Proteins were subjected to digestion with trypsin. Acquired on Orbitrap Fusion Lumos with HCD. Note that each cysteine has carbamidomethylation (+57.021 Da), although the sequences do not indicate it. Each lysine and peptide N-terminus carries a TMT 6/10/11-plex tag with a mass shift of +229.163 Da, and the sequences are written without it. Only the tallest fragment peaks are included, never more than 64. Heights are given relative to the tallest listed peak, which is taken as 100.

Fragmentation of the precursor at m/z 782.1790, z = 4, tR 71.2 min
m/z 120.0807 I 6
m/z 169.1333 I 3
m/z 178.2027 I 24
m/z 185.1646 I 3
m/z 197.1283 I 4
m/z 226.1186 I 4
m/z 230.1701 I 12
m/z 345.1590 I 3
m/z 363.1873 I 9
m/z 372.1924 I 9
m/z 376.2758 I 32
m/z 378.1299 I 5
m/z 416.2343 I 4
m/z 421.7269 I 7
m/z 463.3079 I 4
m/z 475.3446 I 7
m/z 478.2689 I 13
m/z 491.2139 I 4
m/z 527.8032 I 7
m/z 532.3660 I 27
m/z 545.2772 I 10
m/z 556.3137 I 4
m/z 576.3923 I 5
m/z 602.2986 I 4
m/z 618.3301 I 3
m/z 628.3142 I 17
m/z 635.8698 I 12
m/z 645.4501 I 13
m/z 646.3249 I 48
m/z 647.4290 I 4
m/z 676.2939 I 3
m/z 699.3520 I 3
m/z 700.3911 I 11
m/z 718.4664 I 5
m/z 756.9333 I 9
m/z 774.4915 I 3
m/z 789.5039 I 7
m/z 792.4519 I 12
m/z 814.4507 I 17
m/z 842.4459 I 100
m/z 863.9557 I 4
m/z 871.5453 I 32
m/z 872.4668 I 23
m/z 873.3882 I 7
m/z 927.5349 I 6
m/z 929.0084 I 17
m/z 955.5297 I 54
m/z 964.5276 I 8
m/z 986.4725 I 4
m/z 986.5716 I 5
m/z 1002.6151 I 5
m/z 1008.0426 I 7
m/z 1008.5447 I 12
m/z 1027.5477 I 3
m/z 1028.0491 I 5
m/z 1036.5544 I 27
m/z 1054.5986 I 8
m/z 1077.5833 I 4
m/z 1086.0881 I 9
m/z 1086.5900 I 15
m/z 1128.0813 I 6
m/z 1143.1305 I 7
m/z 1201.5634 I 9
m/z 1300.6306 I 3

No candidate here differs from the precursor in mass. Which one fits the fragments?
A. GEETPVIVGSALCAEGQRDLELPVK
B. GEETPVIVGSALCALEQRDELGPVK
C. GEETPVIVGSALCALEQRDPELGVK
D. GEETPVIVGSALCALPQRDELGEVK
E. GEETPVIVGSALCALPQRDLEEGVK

It is C, GEETPVIVGSALCALEQRDPELGVK. b and y ions with a match: 16 for A, 21 for B, 24 for C, 18 for D and 18 for E.

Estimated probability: 0.99
Peak identities:
  169.1333 int. PV-CO
  197.1283 int. PV
  230.1701 cleaved tag
  345.1590 int. ALC
  376.2758 y1
  416.2343 b2
  475.3446 y2
  532.3660 y3
  545.2772 b3
  618.3301 a4
  628.3142 b4-H2O
  635.8698 y9^2
  645.4501 y4
  646.3249 b4
  700.3911 y10^2
  756.9333 y11^2
  774.4915 y5
  792.4519 y12^2
  814.4507 a6
  842.4459 b6
  863.9557 y13-NH3^2
  871.5453 y6
  872.4668 y13^2
  927.5349 a7
  929.0084 y14^2
  955.5297 b7
  964.5276 y15^2
  986.5716 y7
  1008.0426 y16^2
  1008.5447 y16^2+i
  1027.5477 y17-H2O^2
  1028.0491 y17-NH3^2
  1036.5544 y17^2
  1054.5986 b8
  1077.5833 y18-NH3^2
  1086.0881 y18^2
  1086.5900 y18^2+i
  1128.0813 b19^2